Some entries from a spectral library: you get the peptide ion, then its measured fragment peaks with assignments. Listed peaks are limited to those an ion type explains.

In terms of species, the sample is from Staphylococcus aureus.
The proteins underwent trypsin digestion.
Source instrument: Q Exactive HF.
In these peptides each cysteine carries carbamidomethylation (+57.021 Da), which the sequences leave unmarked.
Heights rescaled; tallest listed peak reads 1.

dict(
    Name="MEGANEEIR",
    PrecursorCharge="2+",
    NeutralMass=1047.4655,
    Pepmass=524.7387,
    peakList=[
    (84.045, 0.319, "imm(E-H2O)"),
    (86.097, 1.000, "imm(L/I)"),
    (87.056, 0.135, "imm(N)"),
    (102.055, 0.164, "imm(E)"),
    (104.053, 0.327, "imm(M)"),
    (158.093, 0.069, "y1-NH3"),
    (175.119, 0.303, "y1"),
    (233.096, 0.200, "a2"),
    (261.091, 0.065, "b2"),
    (288.203, 0.131, "y2"),
    (546.287, 0.093, "y4"),
    (660.332, 0.064, "y5"),
    (788.390, 0.244, "y7"),
    (917.435, 0.064, "y8")
]
)
Confidence in the match: very high

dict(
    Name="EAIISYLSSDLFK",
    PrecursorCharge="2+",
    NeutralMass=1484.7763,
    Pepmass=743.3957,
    peakList=[
    (120.081, 0.375, "imm(F)"),
    (129.102, 0.236, "y1-H2O"),
    (130.087, 0.153, "y1-NH3"),
    (136.076, 0.445, "imm(Y)"),
    (147.113, 0.275, "y1"),
    (157.134, 0.083, "internal-AI-CO"),
    (173.092, 0.400, "a2"),
    (173.128, 0.420, "internal-IS-CO"),
    (183.077, 0.259, "b2-H2O"),
    (183.113, 0.091, "internal-IS-H2O"),
    (185.129, 0.104, "internal-AI"),
    (201.087, 1.000, "b2"),
    (201.123, 0.455, "internal-IS"),
    (223.108, 0.118, "internal-SY-CO"),
    (229.119, 0.227, "internal-DL"),
    (251.103, 0.177, "internal-SY"),
    (290.098, 0.178, "internal-SSD"),
    (294.181, 0.308, "y2"),
    (296.161, 0.108, "b3-H2O"),
    (314.171, 0.367, "b3"),
    (316.151, 0.134, "internal-SDL"),
    (346.176, 0.103, "internal-ISY-H2O"),
    (364.187, 0.139, "internal-ISY"),
    (403.183, 0.182, "internal-LSSD"),
    (407.265, 0.164, "y3"),
    (522.293, 0.085, "y4"),
    (609.327, 0.111, "y5"),
    (696.359, 0.249, "y6"),
    (809.440, 0.197, "y7"),
    (972.504, 0.106, "y8"),
    (1059.537, 0.316, "y9"),
    (1172.617, 0.126, "y10")
]
)
Confidence in the match: very high

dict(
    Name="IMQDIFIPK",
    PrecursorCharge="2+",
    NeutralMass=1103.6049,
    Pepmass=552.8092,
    peakList=[
    (84.045, 0.132, "imm(Q-NH3)"),
    (84.081, 0.140, "imm(K-NH3)"),
    (86.097, 1.000, "imm(L/I)"),
    (101.071, 0.190, "imm(Q)"),
    (101.108, 0.037, "imm(K)"),
    (104.053, 0.261, "imm(M)"),
    (120.081, 0.349, "imm(F)"),
    (129.102, 0.180, "y1-H2O"),
    (130.086, 0.063, "y1-NH3"),
    (147.113, 0.174, "y1"),
    (201.123, 0.059, "internal-DI-CO"),
    (217.137, 0.634, "a2"),
    (226.155, 0.157, "y2-H2O"),
    (229.118, 0.138, "internal-DI"),
    (233.165, 0.084, "internal-IF-CO"),
    (244.093, 0.212, "internal-QD"),
    (244.166, 0.865, "y2"),
    (245.132, 0.074, "b2"),
    (260.106, 0.085, "internal-MQ"),
    (261.160, 0.120, "internal-IF"),
    (357.177, 0.365, "internal-QDI"),
    (357.249, 0.106, "y3"),
    (375.133, 0.157, "internal-MQD"),
    (376.186, 0.223, "internal-DIF"),
    (421.742, 0.030, "y7-H2O²⁺"),
    (488.218, 0.099, "b4"),
    (489.271, 0.032, "internal-DIFI"),
    (504.245, 0.225, "internal-QDIF"),
    (504.314, 0.053, "y4"),
    (617.400, 0.029, "y5"),
    (732.431, 0.045, "y6"),
    (860.489, 0.049, "y7")
]
)
Confidence in the match: very high

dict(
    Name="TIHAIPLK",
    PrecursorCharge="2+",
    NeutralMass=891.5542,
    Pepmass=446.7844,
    peakList=[
    (70.066, 0.611, "imm(P)"),
    (74.061, 0.076, "a1"),
    (84.081, 0.515, "imm(K-NH3)"),
    (86.097, 1.000, "imm(L/I)"),
    (110.072, 0.925, "imm(H)"),
    (129.102, 0.501, "y1-H2O"),
    (130.087, 0.506, "y1-NH3"),
    (147.113, 0.614, "y1"),
    (181.109, 0.084, "internal-HA-CO"),
    (183.149, 0.120, "internal-IP-CO"),
    (187.144, 0.744, "a2"),
    (209.103, 0.435, "internal-HA"),
    (211.144, 0.113, "internal-IP"),
    (215.139, 0.069, "b2"),
    (260.197, 0.132, "y2"),
    (322.188, 0.387, "internal-IHA"),
    (334.187, 0.052, "b3-H2O"),
    (339.719, 0.183, "y6²⁺"),
    (352.198, 0.187, "b3"),
    (357.249, 0.376, "y3"),
    (419.241, 0.055, "internal-HAIP"),
    (423.235, 0.207, "b4"),
    (470.334, 0.047, "y4"),
    (536.319, 0.076, "b5"),
    (541.370, 0.048, "y5")
]
)
Confidence in the match: very high

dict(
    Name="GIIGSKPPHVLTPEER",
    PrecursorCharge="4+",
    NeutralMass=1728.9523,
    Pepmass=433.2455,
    peakList=[
    (143.118, 1.000, "a2"),
    (158.092, 0.124, "y1-NH3"),
    (171.113, 0.228, "b2"),
    (175.119, 0.425, "y1"),
    (265.632, 0.103, "y4²⁺"),
    (304.161, 0.482, "y2"),
    (415.193, 0.127, "y3-H2O"),
    (513.230, 0.097, "y4-NH3"),
    (530.257, 0.423, "y4"),
    (587.814, 0.135, "y10²⁺"),
    (631.305, 0.125, "y5"),
    (744.388, 0.266, "y6"),
    (843.457, 0.170, "y7"),
    (980.514, 0.077, "y8"),
    (1077.571, 0.101, "y9")
]
)
Confidence in the match: very high